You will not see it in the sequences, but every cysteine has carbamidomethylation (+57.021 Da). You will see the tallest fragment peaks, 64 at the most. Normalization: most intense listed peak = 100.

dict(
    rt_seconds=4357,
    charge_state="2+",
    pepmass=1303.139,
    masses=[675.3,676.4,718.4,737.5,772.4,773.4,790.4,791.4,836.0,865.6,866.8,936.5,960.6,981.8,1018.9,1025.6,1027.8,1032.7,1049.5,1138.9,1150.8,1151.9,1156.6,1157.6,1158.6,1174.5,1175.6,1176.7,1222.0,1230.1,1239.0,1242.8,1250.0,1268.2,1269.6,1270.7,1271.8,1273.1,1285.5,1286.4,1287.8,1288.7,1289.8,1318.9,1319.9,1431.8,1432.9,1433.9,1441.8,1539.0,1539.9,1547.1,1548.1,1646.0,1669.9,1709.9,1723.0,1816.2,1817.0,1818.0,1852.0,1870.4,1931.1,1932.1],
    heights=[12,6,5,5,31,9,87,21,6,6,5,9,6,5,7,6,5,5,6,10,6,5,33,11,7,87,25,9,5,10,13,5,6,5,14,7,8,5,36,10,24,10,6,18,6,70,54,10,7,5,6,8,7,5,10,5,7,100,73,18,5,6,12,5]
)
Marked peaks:
- b5, 675.3
- b5 isotope, 676.4
- y6-H2O, 718.4
- b6-H2O, 772.4
- b6, 790.4
- b6 isotope, 791.4
- y7, 865.6
- y8, 936.5
- b8, 960.6
- y9-NH3, 1032.7
- y9, 1049.5
- y10, 1150.8
- y10 isotope, 1151.9
- b10-H2O or b21^2, 1156.6
- b10, 1174.5
- b10 isotope, 1175.6
- y22^2, 1239.0
- b11-H2O, 1269.6
- b11, 1287.8
- b11 isotope, 1288.7
- y12, 1318.9
- y12 isotope, 1319.9
- y13, 1431.8
- y13 isotope, 1432.9
- b14-H2O, 1539.0
- b14-NH3, 1539.9
- y14, 1547.1
- y14 isotope, 1548.1
- y15, 1646.0
- b15, 1669.9
- b16-H2O, 1723.0
- y17, 1816.2
- y17 isotope, 1817.0
- b17-H2O, 1852.0
- y18, 1931.1
- y18 isotope, 1932.1
Peptide: EERMEN(deam)GIVDLPATLAEALEEFK (0.98)
Modifications: deamidation on N6 | Chemical formula: C113H181N27O41S | Bonds covered: 11 of 22 | Protein: Glutamine synthetase (glnA, P12425) | Protein positions: 378-400 | Neutral mass: 2604.263 Da

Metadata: Species of origin: Bacillus subtilis subsp. subtilis str. 168. Conditions of this sample: strain: 168 trp+; material: cells (intracellular proteins); extract: Lys-C digest; method: LTQ Orbitrap Elite, CID. The technique used to fragment the peptides was CID. MS2 resolution: low (0.5 m/z tolerance).